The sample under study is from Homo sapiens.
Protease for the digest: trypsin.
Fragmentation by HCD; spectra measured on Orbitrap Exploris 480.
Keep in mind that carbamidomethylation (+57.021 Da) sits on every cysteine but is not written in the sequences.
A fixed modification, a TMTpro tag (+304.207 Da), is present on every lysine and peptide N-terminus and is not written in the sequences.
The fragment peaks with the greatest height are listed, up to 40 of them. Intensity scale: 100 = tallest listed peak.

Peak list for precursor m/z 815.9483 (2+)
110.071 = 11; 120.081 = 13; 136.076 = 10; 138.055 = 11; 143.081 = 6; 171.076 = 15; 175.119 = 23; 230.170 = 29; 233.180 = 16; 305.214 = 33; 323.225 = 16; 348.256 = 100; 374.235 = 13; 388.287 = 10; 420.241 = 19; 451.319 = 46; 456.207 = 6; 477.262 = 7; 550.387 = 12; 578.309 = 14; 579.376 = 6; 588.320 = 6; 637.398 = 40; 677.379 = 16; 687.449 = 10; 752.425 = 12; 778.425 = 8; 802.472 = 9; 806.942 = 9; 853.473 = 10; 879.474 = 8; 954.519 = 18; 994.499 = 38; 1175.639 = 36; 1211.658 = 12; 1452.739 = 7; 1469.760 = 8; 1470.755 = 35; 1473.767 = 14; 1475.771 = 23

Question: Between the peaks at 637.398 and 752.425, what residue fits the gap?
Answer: Gap: 115.027 | Match: aspartate (D) | Residue mass: 115.027

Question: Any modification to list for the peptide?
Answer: No modifications to list.

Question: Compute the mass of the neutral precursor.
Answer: From (m/z − 1.00728) × 2 we get 1629.882 Da.

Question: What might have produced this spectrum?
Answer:
#1 DGTVTTDWK: 0.99

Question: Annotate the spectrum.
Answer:
- 305.214: cleaved tag
- 420.241: b1
- 451.319: y1
- 477.262: b2
- 578.309: b3
- 637.398: y2
- 677.379: b4
- 752.425: y3
- 778.425: b5
- 806.942: parent-H2O++
- 853.473: y4
- 879.474: b6
- 954.519: y5
- 994.499: b7
- 1211.658: y8

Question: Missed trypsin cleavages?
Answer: No.

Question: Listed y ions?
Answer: y1, y2, y3, y4, y5 and y8.

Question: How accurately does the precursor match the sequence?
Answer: The computed m/z is 815.9502; the error is therefore -2.4 ppm.